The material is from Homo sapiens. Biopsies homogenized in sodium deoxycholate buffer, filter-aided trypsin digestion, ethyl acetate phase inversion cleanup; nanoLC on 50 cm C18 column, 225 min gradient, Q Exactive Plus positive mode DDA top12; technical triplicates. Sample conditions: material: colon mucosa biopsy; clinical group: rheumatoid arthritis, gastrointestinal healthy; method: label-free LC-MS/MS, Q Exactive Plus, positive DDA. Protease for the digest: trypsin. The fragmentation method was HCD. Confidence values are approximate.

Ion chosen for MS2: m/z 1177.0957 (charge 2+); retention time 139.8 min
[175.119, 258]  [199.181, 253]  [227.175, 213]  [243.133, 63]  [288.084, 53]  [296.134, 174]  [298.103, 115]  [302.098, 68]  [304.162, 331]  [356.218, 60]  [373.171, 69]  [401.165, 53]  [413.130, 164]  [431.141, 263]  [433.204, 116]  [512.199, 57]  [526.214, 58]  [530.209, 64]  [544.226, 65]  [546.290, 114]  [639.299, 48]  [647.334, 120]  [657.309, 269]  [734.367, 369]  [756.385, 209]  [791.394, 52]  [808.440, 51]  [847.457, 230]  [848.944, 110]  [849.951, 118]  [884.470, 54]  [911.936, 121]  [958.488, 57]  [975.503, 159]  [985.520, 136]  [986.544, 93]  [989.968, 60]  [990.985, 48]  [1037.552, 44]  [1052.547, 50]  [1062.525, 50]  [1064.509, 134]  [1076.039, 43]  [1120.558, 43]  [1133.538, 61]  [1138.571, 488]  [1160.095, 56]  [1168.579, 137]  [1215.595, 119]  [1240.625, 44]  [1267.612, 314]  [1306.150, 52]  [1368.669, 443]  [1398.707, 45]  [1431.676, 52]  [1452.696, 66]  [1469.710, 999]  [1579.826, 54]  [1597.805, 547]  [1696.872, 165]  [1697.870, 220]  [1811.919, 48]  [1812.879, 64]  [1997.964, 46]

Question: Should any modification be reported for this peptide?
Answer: The answer is no.

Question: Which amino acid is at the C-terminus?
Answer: R (arginine).

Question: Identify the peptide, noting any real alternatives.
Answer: LLEGEDVKTTEYQLSTLEER
Confidence: 99%

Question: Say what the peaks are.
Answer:
y1: 175.119
a2: 199.181
b2: 227.175
int. LE: 243.133
int. GED: 302.098
y2: 304.162
b3: 356.218
int. GEDV: 401.165
int. EGED: 431.141
y3: 433.204
y4: 546.290
b6-H2O: 639.299
y5: 647.334
b6: 657.309
y6: 734.367
b7: 756.385
y7: 847.457
y14²⁺: 848.944
b8: 884.470
y8-NH3: 958.488
y8: 975.503
b9: 985.520
y17-NH3²⁺: 990.985
y19²⁺: 1120.558
y9: 1138.571
precursor-NH3²⁺: 1168.579
b11: 1215.595
y10: 1267.612
y11: 1368.669
y12-NH3: 1452.696
y12: 1469.710
y13: 1597.805
y14: 1696.872
y14+i: 1697.870
y15: 1811.919
y17: 1997.964

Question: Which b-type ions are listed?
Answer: b2, b3, b6, b7, b8, b9 and b11.